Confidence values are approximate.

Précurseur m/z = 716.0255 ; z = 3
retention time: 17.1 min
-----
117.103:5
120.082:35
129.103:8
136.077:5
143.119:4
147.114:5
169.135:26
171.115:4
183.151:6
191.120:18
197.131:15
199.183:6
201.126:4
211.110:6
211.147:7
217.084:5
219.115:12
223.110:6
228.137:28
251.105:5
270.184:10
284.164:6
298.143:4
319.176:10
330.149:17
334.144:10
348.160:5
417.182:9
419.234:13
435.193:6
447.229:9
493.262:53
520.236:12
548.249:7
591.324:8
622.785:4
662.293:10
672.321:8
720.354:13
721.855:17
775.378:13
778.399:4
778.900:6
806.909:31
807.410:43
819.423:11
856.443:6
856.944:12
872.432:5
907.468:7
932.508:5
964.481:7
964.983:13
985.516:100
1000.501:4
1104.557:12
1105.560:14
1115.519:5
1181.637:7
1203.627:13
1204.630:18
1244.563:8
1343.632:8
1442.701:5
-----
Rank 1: FADTVGIVVEQDRPGGENDK (0.99)
PTMs: none
Error: +9.7 ppm
Matched intensity: 37%
Bond coverage: 11 of 19
Protein match: 3-hydroxyanthranilate 3,4-dioxygenase (BNA1, P47096)
Protein positions: 102-121
Fragment assignments: {"y(15)²⁺ isotope": 807.41, "Imm-F": 120.08, "y(15)²⁺": 806.91, "a(2)": 191.12, "y(13)²⁺": 721.86, "y(18)²⁺ isotope": 964.98, "y(16)²⁺ isotope": 856.94, "b(2)": 219.12, "b(3)": 334.14, "internal VGI": 270.18, "b(4)-H2O": 417.18, "y(12)²⁺": 672.32, "y(1)-H2O": 129.10, "y(11)": 1244.56, "y(12)": 1343.63, "y(18)²⁺": 964.48, "y(16)²⁺": 856.44, "y(14)²⁺ isotope": 778.90, "b(4)": 435.19, "y(8)": 872.43, "y(1)": 147.11, "y(10)": 1115.52, "y(13)": 1442.70, "y(14)²⁺": 778.40, "y(11)²⁺": 622.79}

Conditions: Sample source (organism): Saccharomyces cerevisiae. Conditions of this sample: method: nano C18 LC, Orbitrap Fusion DDA, label-free. Peptides were generated by digestion with trypsin. Fragmentation technique: HCD.